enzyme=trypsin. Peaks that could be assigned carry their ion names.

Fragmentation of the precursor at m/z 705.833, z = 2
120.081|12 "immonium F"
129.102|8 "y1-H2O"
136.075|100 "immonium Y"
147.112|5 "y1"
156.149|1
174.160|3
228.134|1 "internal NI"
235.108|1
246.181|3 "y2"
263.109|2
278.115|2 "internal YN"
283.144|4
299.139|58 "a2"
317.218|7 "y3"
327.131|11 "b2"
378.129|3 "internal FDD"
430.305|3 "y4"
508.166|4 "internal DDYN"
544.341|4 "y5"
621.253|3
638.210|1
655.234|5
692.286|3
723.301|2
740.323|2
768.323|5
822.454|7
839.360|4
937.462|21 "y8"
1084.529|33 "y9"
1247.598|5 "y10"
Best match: YYFDDYNIAVK (prob. 0.99)
Modifications: none
Theoretical neutral mass: 1409.6503 Da
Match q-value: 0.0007
Order taken from the database: D4-Y6